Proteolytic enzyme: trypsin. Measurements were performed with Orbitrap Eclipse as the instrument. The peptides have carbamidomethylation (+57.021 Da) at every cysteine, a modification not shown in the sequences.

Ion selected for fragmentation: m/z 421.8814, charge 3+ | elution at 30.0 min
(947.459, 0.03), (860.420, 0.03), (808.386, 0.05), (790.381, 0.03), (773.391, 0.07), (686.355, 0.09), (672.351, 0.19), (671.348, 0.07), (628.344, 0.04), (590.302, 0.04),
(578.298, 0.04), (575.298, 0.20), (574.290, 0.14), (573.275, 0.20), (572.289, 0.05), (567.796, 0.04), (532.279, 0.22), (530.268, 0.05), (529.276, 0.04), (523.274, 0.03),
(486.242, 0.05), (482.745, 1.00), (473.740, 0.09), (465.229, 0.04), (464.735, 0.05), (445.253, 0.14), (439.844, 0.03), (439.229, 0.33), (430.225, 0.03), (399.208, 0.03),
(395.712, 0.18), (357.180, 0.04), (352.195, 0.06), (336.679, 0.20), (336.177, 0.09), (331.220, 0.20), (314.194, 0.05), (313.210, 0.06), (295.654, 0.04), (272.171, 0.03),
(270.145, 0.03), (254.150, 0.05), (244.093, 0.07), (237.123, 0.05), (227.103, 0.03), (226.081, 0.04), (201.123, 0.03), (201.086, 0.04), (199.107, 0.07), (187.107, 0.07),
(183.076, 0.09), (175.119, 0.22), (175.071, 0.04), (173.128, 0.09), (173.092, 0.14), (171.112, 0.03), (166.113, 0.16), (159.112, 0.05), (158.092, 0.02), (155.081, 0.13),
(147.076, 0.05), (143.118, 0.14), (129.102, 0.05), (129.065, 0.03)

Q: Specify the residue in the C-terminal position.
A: It is arginine (R).

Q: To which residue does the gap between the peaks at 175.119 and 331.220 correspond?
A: The gap amounts to 156.101; the matching residue is arginine (R) at residue mass 156.101.

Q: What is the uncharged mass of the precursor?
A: From (m/z − 1.00728) × 3 we get 1262.622 Da.

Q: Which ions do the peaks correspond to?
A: y1 +R at 175.119 | y2 +R at 331.220 | y2++ at 166.113 | y5 +SGD at 590.302 | y5++ at 295.654 | y6++ +L at 352.195 | y7++ +S at 395.712 | y8++ +S at 439.229 | y9++ +S at 482.745 | y10++ +V at 532.279 | y11++ +A at 567.796 | b2 +EA at 201.086 | y1-NH3 at 158.092 | y2-H2O at 313.210 | y2-NH3 at 314.194 | y4-NH3 at 486.242 | y5-H2O at 572.289 | y5-NH3 at 573.275 | y6-NH3 at 686.355 | y7-NH3 at 773.391 | y8-NH3 at 860.420 | y8-H2O++ at 430.225 | y9-NH3 at 947.459 | y9-H2O++ at 473.740 | y10-H2O++ at 523.274 | b2-H2O at 183.076 | a2 at 173.092 | internal-AV-CO at 143.118 | internal-SS-CO at 147.076 | internal-VS-CO at 159.112 | internal-AV at 171.112 | internal-SL-CO at 173.128 | internal-SS at 175.071 | internal-VS at 187.107 | internal-SL at 201.123

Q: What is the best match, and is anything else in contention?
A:
- EAVSSSLSGDRR (confident)

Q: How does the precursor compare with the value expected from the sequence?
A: Since the calculated m/z is 421.8811, the error works out to +0.7 ppm.

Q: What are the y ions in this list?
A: y1, y2, y5, y6, y7, y8, y9, y10 and y11.